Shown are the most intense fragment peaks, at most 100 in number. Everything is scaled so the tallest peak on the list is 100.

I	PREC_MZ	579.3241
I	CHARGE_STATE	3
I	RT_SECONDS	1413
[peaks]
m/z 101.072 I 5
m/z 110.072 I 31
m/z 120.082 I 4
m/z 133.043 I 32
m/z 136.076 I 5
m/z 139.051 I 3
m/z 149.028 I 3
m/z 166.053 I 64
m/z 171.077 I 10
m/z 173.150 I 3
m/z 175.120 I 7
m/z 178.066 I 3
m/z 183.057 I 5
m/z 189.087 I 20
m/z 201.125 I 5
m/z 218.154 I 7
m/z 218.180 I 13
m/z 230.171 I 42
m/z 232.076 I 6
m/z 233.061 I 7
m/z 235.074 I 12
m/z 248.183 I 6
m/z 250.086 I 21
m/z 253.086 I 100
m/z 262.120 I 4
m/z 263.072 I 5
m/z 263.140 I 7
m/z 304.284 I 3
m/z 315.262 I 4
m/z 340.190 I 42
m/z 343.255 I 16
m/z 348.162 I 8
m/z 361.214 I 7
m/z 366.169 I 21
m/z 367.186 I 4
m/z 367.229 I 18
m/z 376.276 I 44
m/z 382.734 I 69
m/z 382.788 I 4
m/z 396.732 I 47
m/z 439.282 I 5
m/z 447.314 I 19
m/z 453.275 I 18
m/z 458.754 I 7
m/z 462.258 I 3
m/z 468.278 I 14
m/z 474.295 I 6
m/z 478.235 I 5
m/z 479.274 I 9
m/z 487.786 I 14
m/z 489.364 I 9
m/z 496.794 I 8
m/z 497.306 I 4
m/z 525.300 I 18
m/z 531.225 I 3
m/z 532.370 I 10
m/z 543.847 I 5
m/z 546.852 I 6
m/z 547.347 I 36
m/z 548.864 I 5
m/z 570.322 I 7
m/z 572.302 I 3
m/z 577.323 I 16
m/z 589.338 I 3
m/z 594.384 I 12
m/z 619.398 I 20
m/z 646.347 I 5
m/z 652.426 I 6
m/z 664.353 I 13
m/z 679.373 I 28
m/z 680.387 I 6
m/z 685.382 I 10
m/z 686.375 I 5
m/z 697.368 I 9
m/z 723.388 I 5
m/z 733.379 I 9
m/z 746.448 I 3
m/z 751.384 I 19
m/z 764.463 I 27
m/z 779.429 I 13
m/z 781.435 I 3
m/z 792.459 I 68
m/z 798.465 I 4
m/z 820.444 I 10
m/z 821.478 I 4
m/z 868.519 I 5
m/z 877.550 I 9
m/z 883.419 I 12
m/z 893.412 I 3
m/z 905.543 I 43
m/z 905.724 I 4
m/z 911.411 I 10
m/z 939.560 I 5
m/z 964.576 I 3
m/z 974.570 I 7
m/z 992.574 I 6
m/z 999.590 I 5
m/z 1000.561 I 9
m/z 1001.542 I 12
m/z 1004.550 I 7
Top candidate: [+229.1629]-LPPGPEHC[+57.0215]SGVK[+229.1629]
How sure: fairly high
Chemical formula: C71[13C]8H128N18[15N]2O21S
Theoretical neutral mass: 1734.9493 Da
Intensity explained: 18%
Bond coverage: 7 of 11
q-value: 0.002
From protein: Nuclear pore membrane glycoprotein 210 (Nup210, P11654)
Protein positions: 598-609
Measured neutral mass: 1734.950 Da
Stretches of unproven order: P2-G4, P5-E6, G10-V11
Peaks accounted for: 110.072 (imm. H); 133.043 (imm. C(cam)); 230.171 (intact tag); 315.262 (a1); 343.255 (b1); 376.276 (y1); 458.754 (y6^2+); 479.274 (b7^2+); 532.370 (y3); 594.384 (b4); 619.398 (y4); 697.368 (y11^2+); 779.429 (y5)

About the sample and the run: Derived from Rattus norvegicus. Experimental condition: material: adenohypophysis; multiplexed conditions: negative control and GnRH (gonadorelin) treated. The digestion used trypsin. Mass spectrometer: Q Exactive HF. Fragmentation method: HCD.